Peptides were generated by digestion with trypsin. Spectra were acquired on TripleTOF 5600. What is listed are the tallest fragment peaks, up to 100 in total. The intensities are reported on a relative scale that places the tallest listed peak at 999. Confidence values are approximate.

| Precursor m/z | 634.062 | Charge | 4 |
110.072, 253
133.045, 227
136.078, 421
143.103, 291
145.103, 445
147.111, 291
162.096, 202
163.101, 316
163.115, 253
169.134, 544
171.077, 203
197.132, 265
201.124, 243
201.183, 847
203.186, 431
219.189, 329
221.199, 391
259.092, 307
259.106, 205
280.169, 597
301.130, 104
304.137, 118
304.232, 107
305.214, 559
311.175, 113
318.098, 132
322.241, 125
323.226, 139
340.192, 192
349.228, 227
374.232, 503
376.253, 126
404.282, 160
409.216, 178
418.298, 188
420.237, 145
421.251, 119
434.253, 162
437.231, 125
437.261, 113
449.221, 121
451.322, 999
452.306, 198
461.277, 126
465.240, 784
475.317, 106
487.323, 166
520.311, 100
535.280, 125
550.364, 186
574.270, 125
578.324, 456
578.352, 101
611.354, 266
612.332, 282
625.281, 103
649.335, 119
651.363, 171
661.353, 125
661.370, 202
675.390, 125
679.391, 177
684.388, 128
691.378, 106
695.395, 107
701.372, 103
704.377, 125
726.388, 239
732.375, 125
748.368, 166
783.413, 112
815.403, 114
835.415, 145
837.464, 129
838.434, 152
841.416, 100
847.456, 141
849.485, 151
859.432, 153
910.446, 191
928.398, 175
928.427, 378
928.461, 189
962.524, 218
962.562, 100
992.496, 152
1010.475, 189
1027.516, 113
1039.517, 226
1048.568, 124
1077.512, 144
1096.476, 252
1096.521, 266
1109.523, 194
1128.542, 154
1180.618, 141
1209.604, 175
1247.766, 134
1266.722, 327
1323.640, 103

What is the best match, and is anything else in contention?
- [iTRAQ8plex]-C[Carbamidomethyl]LTSSGEGLPVTVSDDC[Carbamidomethyl]K[iTRAQ8plex] [0.99]

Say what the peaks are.
305.21 is intact tag | 451.32 is y1 | 465.24 is b1 | 578.32 is b2 | 611.35 is y2 | 661.37 is b3-H2O | 726.39 is y3 | 835.42 is b5-H2O | 841.42 is y4 | 910.45 is b6 | 928.43 is y5 | 1010.48 is y6-NH3 | 1027.52 is y6 | 1039.52 is b7 | 1096.52 is b8 | 1128.54 is y7 | 1209.60 is b9